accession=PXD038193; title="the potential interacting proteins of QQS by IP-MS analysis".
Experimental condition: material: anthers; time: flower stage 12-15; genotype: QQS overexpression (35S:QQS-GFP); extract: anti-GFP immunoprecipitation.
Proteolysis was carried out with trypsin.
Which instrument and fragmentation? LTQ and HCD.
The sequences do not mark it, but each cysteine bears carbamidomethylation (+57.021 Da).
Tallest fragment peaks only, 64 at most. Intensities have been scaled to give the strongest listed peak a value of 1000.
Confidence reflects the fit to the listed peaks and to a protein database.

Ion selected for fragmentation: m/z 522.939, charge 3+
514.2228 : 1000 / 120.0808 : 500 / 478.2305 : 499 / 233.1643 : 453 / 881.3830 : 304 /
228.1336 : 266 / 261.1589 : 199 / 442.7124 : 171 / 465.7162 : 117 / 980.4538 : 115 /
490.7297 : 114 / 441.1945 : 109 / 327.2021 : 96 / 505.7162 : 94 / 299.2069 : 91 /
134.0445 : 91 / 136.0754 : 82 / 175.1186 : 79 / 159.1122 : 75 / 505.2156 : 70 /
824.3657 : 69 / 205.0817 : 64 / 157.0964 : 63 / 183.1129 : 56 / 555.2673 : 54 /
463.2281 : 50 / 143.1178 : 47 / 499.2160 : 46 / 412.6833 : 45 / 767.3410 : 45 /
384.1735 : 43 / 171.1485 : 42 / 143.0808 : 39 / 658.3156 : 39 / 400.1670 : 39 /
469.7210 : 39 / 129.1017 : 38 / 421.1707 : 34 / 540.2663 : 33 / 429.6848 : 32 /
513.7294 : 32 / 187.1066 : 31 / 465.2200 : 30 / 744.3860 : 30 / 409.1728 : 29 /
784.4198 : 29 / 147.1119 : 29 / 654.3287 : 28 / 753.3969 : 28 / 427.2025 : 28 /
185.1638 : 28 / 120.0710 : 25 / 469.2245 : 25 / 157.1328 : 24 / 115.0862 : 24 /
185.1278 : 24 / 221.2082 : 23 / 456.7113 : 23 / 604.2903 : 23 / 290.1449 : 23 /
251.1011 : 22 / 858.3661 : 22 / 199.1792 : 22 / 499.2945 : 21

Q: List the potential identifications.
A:
#1 FLVGAVVGGPDQHDR | 99%

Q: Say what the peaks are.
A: 175.1186 y1 | 290.1449 y2 | 427.2025 y3 | 555.2673 y4 | 767.3410 y6 | 384.1735 y6++ | 824.3657 y7 | 412.6833 y7++ | 881.3830 y8 | 441.1945 y8++ | 980.4538 y9 | 490.7297 y9++ | 540.2663 y10++ | 604.2903 y12++ | 261.1589 b2 | 233.1643 a2 | 228.1336 VGA internal | 327.2021 VGAV internal | 120.0808 imm. F

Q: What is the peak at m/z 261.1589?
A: The signal at m/z 261.1589 is annotated b2: the first 2 residues (FL), charge 1+.

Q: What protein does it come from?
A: Endoglucanase 17 (At4g02290, O81416), residues 467 to 481; the same sequence is also encoded elsewhere (other genes: 3).

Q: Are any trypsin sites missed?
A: No, none.